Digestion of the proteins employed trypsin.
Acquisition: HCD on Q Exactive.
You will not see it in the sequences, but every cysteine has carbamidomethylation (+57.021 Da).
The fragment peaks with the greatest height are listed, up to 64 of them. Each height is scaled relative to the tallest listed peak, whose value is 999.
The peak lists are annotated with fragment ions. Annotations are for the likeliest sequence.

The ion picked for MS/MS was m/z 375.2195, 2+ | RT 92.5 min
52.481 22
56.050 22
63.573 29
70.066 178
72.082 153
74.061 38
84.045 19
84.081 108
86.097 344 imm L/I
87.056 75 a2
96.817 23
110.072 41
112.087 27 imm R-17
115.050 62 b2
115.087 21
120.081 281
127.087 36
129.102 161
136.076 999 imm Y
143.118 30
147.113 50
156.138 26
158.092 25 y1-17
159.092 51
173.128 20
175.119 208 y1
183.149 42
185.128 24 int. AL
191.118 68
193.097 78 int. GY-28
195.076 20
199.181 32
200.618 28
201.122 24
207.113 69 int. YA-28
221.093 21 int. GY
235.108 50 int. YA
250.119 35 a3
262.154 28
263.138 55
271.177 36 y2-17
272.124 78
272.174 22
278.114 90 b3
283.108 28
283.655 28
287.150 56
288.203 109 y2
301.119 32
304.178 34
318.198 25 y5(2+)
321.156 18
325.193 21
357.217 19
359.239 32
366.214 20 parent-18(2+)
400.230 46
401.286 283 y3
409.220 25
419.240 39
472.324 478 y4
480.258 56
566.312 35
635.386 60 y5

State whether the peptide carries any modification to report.
No reportable modification.

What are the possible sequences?
GGYALLR
Probability: 98%

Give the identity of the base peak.
m/z 136.076 represents imm Y, namely the immonium ion of tyrosine.

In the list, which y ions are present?
y1, y2, y3, y4 and y5.